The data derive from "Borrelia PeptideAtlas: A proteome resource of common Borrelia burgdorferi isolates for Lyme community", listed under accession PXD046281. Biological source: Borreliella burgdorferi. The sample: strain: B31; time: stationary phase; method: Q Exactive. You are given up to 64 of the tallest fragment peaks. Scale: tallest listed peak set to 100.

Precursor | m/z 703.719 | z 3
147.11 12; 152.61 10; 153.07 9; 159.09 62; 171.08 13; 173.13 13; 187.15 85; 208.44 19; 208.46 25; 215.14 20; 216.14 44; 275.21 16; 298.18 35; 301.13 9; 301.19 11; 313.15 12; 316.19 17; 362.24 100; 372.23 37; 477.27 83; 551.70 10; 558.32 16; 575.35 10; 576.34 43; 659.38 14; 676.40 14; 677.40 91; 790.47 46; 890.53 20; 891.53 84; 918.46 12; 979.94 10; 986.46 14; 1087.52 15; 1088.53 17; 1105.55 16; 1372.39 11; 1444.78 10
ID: KTAAWNSGTSTLTITVN[Deamidated]SKK
Confidence: 0.99
Elemental formula: C91H153N25O32 | Explained intensity: 80% | Bonds covered: 12 of 19 | Measured neutral mass: 2108.135 Da | Order taken from the database: K1-A3, N6-T11
Interpreted peaks: {"147.11": "y1", "159.09": "immonium W", "187.15": "internal-TL-CO", "215.14": "internal-TL", "216.14": "internal-SK", "275.21": "y2", "298.18": "internal-TLT-H2O", "301.13": "internal-WN", "301.19": "b3", "316.19": "internal-TLT", "362.24": "y3", "372.23": "b4", "477.27": "y4", "558.32": "b5", "576.34": "y5", "659.38": "y6-H2O", "677.40": "y6", "790.47": "y7", "891.53": "y8", "1087.52": "b11-H2O", "1088.53": "b11-H2O isotope", "1105.55": "b11"}